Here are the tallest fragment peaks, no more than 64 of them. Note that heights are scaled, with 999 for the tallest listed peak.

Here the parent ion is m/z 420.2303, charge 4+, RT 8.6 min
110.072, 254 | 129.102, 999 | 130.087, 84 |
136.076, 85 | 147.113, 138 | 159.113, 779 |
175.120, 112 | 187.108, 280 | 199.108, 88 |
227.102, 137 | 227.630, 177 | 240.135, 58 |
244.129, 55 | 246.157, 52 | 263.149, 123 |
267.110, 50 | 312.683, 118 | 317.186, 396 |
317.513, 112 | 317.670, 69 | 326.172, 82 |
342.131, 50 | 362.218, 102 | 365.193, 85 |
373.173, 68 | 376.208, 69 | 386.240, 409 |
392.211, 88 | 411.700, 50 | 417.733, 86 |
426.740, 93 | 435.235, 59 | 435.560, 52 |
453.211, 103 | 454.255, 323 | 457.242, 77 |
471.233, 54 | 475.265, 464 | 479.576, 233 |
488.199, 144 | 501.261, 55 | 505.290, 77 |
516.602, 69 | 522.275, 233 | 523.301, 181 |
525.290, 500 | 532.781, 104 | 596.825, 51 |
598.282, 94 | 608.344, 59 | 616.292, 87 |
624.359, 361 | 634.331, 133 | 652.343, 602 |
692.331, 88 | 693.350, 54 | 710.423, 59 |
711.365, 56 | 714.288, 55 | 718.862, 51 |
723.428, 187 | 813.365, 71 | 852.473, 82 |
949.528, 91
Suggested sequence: IKDEKDPEVVAHAAR (prob. 0.99)
Modifications: none
Elemental formula: C72H120N22O24
Theoretical neutral mass: 1676.8846 Da
Share of listed intensity explained: 50%
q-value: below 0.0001
Protein match: 2-amino-3,7-dideoxy-D-threo-hept-6-ulosonate synthase (aroA', Q6LZE3)
Protein positions: 159-173
Explained peaks: 110.072 is imm(H), 175.120 is y1, 199.108 is internal-PE-28, 227.102 is internal-PE, 227.630 is y4(2+), 244.129 is internal-KD, 246.157 is y2, 263.149 is y5(2+), 312.683 is y6(2+), 326.172 is internal-PEV, 342.131 is internal-DPE, 362.218 is y7(2+), 365.193 is b6(2+), 373.173 is internal-KDE, 417.733 is y8-18(2+), 426.740 is y8(2+), 454.255 is y4, 475.265 is y9(2+), 479.576 is y13(3+), 488.199 is internal-DEKD, 522.275 is y14(3+), 525.290 is y5, 532.781 is y10(2+), 596.825 is y11(2+), 624.359 is y6, 652.343 is y12-18(2+), 711.365 is b6-18, 718.862 is y13(2+), 723.428 is y7, 852.473 is y8, 949.528 is y9

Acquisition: Species in the dataset: Nitratidesulfovibrio vulgaris str. Hildenborough and Methanococcus maripaludis S2. Recorded for this sample: treatment: monoculture; material: whole cells; medium: CCMA medium, anaerobic, 37 °C; time: stationary phase. Enzyme used for proteolysis: trypsin. Peptides were fragmented with HCD and the spectra were recorded on Orbitrap Exploris 480.